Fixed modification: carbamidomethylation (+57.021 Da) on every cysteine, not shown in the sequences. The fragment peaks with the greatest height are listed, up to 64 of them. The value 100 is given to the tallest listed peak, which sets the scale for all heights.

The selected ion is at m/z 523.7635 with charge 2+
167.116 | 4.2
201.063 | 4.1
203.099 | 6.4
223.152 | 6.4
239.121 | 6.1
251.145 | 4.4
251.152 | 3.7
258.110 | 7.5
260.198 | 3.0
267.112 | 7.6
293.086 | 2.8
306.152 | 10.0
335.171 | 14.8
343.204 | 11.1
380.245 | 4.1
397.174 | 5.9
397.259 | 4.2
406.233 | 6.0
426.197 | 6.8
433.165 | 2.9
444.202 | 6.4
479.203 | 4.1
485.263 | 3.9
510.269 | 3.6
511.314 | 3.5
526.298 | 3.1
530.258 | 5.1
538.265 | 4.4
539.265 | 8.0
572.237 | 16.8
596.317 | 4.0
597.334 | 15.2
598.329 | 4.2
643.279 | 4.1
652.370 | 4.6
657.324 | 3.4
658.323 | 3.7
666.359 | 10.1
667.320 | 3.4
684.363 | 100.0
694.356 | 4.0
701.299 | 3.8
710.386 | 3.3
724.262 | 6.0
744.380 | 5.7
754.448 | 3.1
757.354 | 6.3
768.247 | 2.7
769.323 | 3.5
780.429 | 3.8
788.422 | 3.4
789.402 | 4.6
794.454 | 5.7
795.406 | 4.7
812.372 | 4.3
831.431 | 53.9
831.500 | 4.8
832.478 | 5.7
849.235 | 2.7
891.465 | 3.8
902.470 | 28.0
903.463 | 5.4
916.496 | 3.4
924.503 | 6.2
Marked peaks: 260.198 [y2]; 397.259 [y3]; 526.298 [y4]; 597.334 [y5]; 684.363 [y6]; 831.431 [y7]; 902.470 [y8]; 666.359 [y6-H2O]; 769.323 [b8-H2O]
Top hit: GSAFSAEHLK
Chance of being right: 99%
Also possible: none found
Calculated monoisotopic mass: 1045.5193 Da
Precursor mass error: -6.5 ppm
Intensity explained: 43%
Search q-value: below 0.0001
Protein match: UV radiation resistance-associated gene protein (UVRAG, Q9P2Y5)
Location: 276-285
Organism: Homo sapiens
Observed mass: 1045.512 Da

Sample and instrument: The biological source of the sample is Homo sapiens. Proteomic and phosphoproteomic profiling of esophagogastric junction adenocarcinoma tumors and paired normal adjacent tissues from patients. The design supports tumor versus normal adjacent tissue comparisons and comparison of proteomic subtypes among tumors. Conditions of this sample: material: esophagogastric junction tissue. Enzymatic digestion was performed using trypsin. The peptides were measured on autoflex.